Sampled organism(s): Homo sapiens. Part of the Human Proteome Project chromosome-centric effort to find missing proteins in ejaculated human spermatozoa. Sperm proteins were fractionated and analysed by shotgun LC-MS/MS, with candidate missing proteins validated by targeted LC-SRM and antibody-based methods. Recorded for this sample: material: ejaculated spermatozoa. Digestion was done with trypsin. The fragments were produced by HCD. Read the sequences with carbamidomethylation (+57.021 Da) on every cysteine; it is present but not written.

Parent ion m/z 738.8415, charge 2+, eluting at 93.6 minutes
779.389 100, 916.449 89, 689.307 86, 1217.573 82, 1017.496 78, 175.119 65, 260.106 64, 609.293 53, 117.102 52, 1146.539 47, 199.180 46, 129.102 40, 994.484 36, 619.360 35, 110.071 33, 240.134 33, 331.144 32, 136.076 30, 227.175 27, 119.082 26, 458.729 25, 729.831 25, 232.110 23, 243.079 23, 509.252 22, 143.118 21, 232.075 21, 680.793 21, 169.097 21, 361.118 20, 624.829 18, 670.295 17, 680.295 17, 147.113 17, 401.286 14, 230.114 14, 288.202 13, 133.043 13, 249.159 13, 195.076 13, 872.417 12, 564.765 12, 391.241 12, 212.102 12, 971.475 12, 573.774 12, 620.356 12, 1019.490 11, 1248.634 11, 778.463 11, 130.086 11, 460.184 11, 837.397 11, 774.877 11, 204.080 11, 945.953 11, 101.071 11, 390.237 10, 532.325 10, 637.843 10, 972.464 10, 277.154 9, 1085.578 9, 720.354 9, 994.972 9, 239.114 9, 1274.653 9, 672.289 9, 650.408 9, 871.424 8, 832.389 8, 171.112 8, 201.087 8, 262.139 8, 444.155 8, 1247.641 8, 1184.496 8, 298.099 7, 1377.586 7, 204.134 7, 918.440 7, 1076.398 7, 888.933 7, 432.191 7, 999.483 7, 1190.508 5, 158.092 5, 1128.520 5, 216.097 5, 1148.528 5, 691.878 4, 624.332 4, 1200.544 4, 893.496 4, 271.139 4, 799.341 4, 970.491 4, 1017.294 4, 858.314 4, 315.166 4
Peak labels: 175.12 = y1 +R; 288.20 = y2 +L; 401.29 = y3 +L; 532.33 = y4 +M; 619.36 = y5 +S; 779.39 = y6 +C; 916.45 = y7 +H; 458.73 = y7++; 1017.50 = y8 +T; 509.25 = y8++; 1146.54 = y9 +E; 573.77 = y9++; 1217.57 = y10 +A; 609.29 = y10++; 689.31 = y11++ +C; 260.11 = b2 +VC; 331.14 = b3 +A; 460.18 = b4 +E; 858.31 = b7 +THC; 1076.40 = b9 +SM; 158.09 = y1-NH3; 999.48 = y8-H2O; 1128.52 = y9-H2O; 564.77 = y9-H2O++; 1200.54 = y10-NH3; 680.79 = y11-NH3++; 232.11 = a2; 432.19 = a4; 729.83 = precursor-H2O++; 199.18 = LL-CO internal; 201.09 = AE internal; 204.08 = CA-CO internal; 227.18 = LL internal; 232.08 = CA internal; 239.11 = TH internal; 298.10 = HC internal; 361.12 = CAE internal; 110.07 = imm. H; 133.04 = imm. C(cam)
Rank 1: VCAETHCSMLLR (firm, 99%)
Formula: C59H101N19O19S3
From protein: Mucin-6 (MUC6, Q6W4X9)
Residues the ladder does not order: none